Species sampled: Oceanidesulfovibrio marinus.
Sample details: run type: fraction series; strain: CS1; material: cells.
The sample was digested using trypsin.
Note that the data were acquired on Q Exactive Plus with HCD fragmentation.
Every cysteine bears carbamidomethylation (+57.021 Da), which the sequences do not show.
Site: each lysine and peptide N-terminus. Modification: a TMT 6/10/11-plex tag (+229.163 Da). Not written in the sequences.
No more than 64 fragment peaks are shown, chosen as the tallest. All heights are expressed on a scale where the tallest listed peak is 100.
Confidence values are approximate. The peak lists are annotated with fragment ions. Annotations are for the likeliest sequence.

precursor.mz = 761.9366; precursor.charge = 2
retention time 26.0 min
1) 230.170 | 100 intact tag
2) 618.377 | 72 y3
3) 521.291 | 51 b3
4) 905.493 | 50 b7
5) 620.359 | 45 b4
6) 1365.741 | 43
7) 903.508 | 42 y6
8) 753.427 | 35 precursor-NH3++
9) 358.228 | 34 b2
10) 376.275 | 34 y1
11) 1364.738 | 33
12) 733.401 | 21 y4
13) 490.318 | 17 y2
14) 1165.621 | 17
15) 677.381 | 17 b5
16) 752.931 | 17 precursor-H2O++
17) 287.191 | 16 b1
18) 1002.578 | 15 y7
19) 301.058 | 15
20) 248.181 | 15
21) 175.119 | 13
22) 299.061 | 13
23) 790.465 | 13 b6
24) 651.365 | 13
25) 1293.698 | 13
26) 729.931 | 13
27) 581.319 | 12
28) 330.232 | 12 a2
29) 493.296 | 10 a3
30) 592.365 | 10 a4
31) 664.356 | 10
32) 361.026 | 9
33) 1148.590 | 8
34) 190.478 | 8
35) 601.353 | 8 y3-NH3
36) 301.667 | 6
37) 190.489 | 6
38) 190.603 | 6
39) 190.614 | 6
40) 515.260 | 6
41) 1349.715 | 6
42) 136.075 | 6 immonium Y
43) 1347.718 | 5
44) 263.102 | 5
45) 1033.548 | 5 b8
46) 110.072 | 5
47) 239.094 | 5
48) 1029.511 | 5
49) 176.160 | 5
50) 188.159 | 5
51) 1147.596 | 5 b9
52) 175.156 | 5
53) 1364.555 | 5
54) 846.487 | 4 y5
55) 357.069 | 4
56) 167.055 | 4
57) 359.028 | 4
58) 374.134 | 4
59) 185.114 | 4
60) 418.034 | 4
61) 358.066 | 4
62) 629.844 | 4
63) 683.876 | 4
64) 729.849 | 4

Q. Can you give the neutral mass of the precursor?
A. It comes to 1521.859 Da, via (m/z − 1.00728) × 2.

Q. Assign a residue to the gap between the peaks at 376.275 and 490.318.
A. A residue mass of 114.043, that of asparagine (N), matches the observed gap of 114.043.

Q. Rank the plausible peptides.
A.
#1 GAYVGIDQNK [99%]

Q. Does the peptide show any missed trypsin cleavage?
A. Zero.

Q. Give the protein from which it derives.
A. Helix-turn-helix transcriptional regulator (DQK91_01655, A0A6P1ZLK0), residues 156 to 165.